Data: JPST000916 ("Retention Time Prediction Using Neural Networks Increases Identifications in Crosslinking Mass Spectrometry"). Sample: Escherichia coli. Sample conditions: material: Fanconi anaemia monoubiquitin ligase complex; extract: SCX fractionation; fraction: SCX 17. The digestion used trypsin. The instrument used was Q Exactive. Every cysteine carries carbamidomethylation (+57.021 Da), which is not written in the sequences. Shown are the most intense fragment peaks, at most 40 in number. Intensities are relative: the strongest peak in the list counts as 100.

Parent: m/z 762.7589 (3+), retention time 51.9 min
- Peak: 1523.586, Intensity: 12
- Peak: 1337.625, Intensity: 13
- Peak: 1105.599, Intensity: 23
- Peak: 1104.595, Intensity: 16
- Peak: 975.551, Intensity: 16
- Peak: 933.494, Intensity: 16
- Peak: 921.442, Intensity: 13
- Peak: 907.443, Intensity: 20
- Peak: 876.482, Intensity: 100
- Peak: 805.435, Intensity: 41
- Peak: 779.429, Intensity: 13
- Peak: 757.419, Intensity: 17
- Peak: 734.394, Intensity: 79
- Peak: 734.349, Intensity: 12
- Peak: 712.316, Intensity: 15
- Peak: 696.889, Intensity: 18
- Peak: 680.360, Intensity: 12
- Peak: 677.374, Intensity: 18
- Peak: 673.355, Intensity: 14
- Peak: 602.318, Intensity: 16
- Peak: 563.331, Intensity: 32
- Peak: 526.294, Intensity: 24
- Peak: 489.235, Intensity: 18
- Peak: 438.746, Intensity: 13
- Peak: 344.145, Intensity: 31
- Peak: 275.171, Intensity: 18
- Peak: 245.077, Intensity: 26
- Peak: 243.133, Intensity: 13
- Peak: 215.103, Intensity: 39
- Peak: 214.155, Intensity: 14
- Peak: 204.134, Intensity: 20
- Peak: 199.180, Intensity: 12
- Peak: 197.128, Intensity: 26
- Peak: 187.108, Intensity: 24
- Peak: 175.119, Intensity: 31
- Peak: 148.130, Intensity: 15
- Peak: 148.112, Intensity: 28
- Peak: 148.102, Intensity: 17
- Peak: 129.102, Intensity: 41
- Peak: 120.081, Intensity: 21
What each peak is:
- 204.134: y2
- 275.171: y3
- 680.360: y6
- 779.429: y7
- 876.482: y8
- 438.746: y8^2+
- 975.551: y9
- 1104.595: y10
- 129.102: y1-18
- 187.108: y2-17
- 712.316: b6-17
- 526.294: b9-18^2+
- 696.889: b12-18^2+
- 214.155: a2
- 489.235: int. PVEY
- 602.318: int. PVEYI
- 673.355: int. PVEYIA
Candidate: QLEKDDVKLIEVPVEYIAGK [fairly high]
Modified residues: none
Chemical formula: C104H172N24O33
Explained intensity: 42%
Cleavages seen: 7 of 19
From protein: DNA-directed RNA polymerase subunit beta (rpoB, P0A8V4)
Position in protein: 276-295
Measured neutral mass: 2285.255 Da
Order taken from the database: Q1-I10, E15-I17, G19-K20